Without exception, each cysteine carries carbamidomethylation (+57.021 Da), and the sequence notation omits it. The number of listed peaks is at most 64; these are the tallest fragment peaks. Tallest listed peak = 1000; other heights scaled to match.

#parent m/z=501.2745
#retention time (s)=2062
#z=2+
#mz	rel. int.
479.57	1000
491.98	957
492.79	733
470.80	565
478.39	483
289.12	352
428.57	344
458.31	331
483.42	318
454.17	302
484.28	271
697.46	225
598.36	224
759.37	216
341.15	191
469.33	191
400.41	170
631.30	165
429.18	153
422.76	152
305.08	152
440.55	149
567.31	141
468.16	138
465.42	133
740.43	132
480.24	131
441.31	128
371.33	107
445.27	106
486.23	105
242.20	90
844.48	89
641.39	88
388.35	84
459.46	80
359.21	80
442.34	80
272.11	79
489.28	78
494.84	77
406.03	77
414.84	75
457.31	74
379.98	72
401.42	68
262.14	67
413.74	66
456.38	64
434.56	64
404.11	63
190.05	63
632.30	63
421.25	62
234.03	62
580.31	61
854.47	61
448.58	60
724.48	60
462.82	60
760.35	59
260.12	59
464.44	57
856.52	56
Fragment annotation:
- 341.15: y3 +PPK
- 469.33: y4 +K
- 598.36: y5 +E
- 697.46: y6 +V
- 844.48: y7 +F
- 422.76: y7++
- 305.08: b2 +[+43.0058]-NF
- 404.11: b3 +V
- 580.31: y5-H2O
- 740.43: b6-H2O
- 491.98: precursor-H2O++
Match: [+43.0058]-NFVEKPPK - 80%

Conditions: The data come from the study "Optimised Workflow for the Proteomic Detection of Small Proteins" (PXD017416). Source species: Bacillus subtilis subsp. subtilis str. 168. Experimental condition: strain: 168 trp+; material: cells; extract: Lys-C digest; method: LTQ Orbitrap Elite, CID. Ions fragmented via CID. MS2 resolution: low (0.5 m/z tolerance).